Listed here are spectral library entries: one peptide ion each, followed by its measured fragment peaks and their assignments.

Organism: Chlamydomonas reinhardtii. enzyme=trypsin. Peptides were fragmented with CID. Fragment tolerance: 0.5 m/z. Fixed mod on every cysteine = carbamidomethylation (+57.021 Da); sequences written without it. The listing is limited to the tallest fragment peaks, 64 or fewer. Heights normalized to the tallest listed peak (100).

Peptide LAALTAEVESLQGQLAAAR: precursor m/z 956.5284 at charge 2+
> 317.3;16 (y3)
> 388.3;17 (y4)
> 501.4;27 (y5)
> 629.4;20 (y6)
> 670.5;10 (b7)
> 686.5;100 (y7)
> 687.4;37 (y7 isotope)
> 751.5;11 (b8-H2O)
> 769.5;17 (b8)
> 770.5;10 (b8 isotope)
> 797.5;10 (y8-NH3)
> 814.6;83 (y8)
> 815.6;36 (y8 isotope)
> 847.1;22
> 852.6;10
> 880.6;14 (b9-H2O)
> 881.6;9 (b9-H2O isotope)
> 898.6;25 (b9)
> 899.6;16 (b9 isotope)
> 927.6;30 (y9)
> 928.7;19 (y9 isotope)
> 938.6;28
> 939.6;26
> 942.8;9
> 967.6;10 (b10-H2O)
> 985.5;12 (b10)
> 986.5;9 (b10 isotope)
> 997.8;9
> 1014.6;55 (y10)
> 1015.7;33 (y10 isotope)
> 1016.6;9
> 1044.7;13
> 1062.7;12
> 1079.8;12
> 1080.7;37 (b11-H2O)
> 1081.7;27 (b11-H2O isotope)
> 1082.7;9
> 1098.7;21 (b11)
> 1099.6;16 (b11 isotope)
> 1126.8;9
> 1143.7;55 (y11)
> 1144.7;35 (y11 isotope)
> 1149.2;10
> 1208.6;10 (b12-H2O)
> 1209.7;10 (b12-NH3)
> 1226.8;32 (b12)
> 1227.7;23 (b12 isotope)
> 1242.8;23 (y12)
> 1243.7;15 (y12 isotope)
> 1283.7;11 (b13)
> 1371.8;20 (y13)
> 1372.8;12 (y13 isotope)
> 1411.8;16 (b14)
> 1412.8;17 (b14 isotope)
> 1442.8;12 (y14)
> 1524.9;21 (b15)
> 1525.8;20
> 1578.9;9 (b16-NH3)
> 1595.9;24 (b16)
> 1596.9;33
> 1597.9;15
> 1666.9;11 (b17)
> 1667.9;18
> 1738.9;10
Confidence in the match: 0.99

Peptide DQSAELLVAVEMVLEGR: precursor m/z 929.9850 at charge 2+
> 474.3;17 (y4)
> 522.1;17
> 596.4;12
> 704.2;10
> 743.1;13
> 745.2;12
> 765.6;15
> 780.8;11
> 784.7;11
> 798.3;12
> 808.1;14
> 814.5;11
> 821.3;12
> 828.2;12
> 831.5;12
> 833.4;34 (y7)
> 838.3;13
> 839.4;19 (b8-NH3)
> 843.1;11
> 856.4;25 (b8)
> 857.5;10 (b8 isotope)
> 858.3;15
> 866.5;18
> 872.7;24 (y16++)
> 873.7;12
> 881.6;10
> 884.6;10
> 885.5;20
> 893.2;19
> 894.3;20
> 895.3;11
> 897.5;24
> 901.3;17
> 902.2;22
> 903.4;15
> 908.0;14
> 910.6;13 (b9-NH3)
> 911.4;85
> 912.4;100
> 913.4;20
> 915.8;14
> 920.2;11
> 967.0;10
> 970.5;14
> 984.7;21
> 995.1;14
> 1003.5;46 (y9)
> 1004.6;15 (y9 isotope)
> 1007.6;10
> 1025.0;12
> 1026.6;17 (b10)
> 1102.7;33 (y10)
> 1105.0;11
> 1107.3;15
> 1140.9;17
> 1155.7;14 (b11)
> 1162.0;15
> 1170.0;11
> 1172.2;10
> 1190.4;20
> 1215.7;12 (y11)
> 1385.7;16 (b13)
> 1498.8;13 (b14)
> 1627.8;11 (b15)
Confidence in the match: 0.99

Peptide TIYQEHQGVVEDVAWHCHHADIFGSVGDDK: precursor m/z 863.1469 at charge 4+
> 630.9;9
> 677.6;22
> 678.5;21
> 684.5;14
> 745.4;11
> 764.7;10
> 765.6;9
> 767.4;15
> 776.5;11
> 777.3;10
> 779.5;9
> 798.8;10
> 799.7;11
> 800.5;9
> 801.4;9
> 805.3;11
> 810.1;96
> 824.4;21 (y8)
> 825.5;9 (y8 isotope)
> 827.5;9
> 828.4;9
> 829.4;9
> 832.4;10
> 838.6;28
> 839.4;13
> 842.5;11
> 845.5;33
> 846.6;16
> 848.0;22 (y15++)
> 849.1;12
> 850.8;12
> 854.1;28
> 855.0;10
> 876.6;9
> 937.6;13 (y9)
> 939.4;27 (b8-H2O or y25+++)
> 940.2;9
> 941.2;26 (y16++)
> 942.3;11
> 976.7;42 (y17++)
> 982.3;14
> 992.5;11
> 1019.3;26
> 1022.7;9
> 1025.4;15
> 1026.4;9
> 1027.2;9 (b17++)
> 1030.7;9
> 1052.5;15 (y10)
> 1056.6;11 (b9)
> 1057.7;10
> 1063.9;48 (b28+++)
> 1064.7;11
> 1073.5;17
> 1074.4;12
> 1079.4;100 (y28+++)
> 1080.1;85
> 1083.7;14 (y19++)
> 1095.8;16 (b18++)
> 1123.6;14 (y11)
> 1148.3;12 (y20++)
> 1149.2;9
> 1197.9;14 (y21++)
> 1276.3;9
Confidence in the match: 0.99

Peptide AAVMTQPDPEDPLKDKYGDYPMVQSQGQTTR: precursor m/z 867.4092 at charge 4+
> 562.4;17 (y5)
> 563.3;5 (y5 isotope)
> 584.4;7 (b6-H2O)
> 602.3;12 (b6)
> 603.3;6 (b6 isotope)
> 690.4;8 (y6)
> 759.5;5 (y7-H2O)
> 761.8;5
> 777.4;18 (y7)
> 778.4;14
> 812.4;5
> 823.5;6
> 827.9;7
> 832.7;8
> 836.4;15
> 837.3;6
> 849.3;10
> 850.3;17
> 851.3;8
> 854.7;7
> 855.6;6
> 885.5;7
> 898.1;9
> 905.5;15 (y8)
> 906.5;8 (y8 isotope)
> 923.6;14 (y24+++)
> 924.5;5
> 926.6;6
> 927.5;9
> 948.5;5
> 949.7;17
> 950.6;17
> 951.3;6
> 956.4;100
> 964.1;6
> 969.8;11
> 980.9;6
> 981.7;6
> 988.8;6
> 992.9;10
> 993.7;7
> 998.7;7
> 1004.6;5 (y9)
> 1026.4;7
> 1031.1;7
> 1032.5;25 (y27+++)
> 1033.4;11
> 1045.2;13
> 1046.1;6
> 1061.7;5
> 1065.0;8
> 1070.7;7
> 1076.0;16 (y28+++)
> 1076.7;15
> 1109.0;5
> 1109.8;5
> 1118.7;6
> 1156.8;6 (y20++)
> 1232.4;14 (b22++)
> 1233.3;14
> 1281.9;15 (b23++)
> 1282.8;9
> 1345.9;6 (b24++)
> 1346.8;6
Confidence in the match: 0.99